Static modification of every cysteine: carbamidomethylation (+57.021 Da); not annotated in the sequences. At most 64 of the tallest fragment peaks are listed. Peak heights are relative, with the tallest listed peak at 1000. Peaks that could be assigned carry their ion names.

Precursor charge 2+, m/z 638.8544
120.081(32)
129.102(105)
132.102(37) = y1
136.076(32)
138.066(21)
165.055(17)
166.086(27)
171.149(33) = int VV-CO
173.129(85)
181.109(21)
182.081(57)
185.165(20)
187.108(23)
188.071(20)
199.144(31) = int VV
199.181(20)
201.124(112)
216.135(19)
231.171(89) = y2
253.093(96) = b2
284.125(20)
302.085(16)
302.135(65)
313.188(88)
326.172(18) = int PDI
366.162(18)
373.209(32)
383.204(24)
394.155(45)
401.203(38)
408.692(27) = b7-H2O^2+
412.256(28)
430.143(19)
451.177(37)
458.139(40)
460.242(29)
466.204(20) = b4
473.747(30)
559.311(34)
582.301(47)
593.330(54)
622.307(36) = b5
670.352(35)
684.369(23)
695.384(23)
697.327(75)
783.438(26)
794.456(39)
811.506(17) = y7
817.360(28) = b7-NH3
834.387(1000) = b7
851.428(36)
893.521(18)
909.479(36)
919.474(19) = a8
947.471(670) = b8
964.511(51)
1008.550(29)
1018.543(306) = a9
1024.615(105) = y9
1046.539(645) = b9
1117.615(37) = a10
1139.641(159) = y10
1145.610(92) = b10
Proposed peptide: HDNVRPDIVVL
Confidence in the match: secure
Modifications: none | Explained intensity: 67% | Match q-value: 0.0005 | Neutral mass: 1275.694 Da | Order not fixed by the main ion series: N3-V4, P6-D7

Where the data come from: Sample species: Caenorhabditis elegans. Sample conditions: strain: syp-4::ha(ie29); gfp::cosa-1(meIs8); genotype: HA-tagged SYP-4, GFP-tagged COSA-1; material: meiotic nuclei from germline; time: young adult (48 hours after L1); medium: peptone-enriched nematode growth medium with E. coli OP50; treatment: bait: anti-HA antibody (SYP-4::HA); extract: anti-HA immunoprecipitation, in-gel digestion. Digestion: chymotrypsin.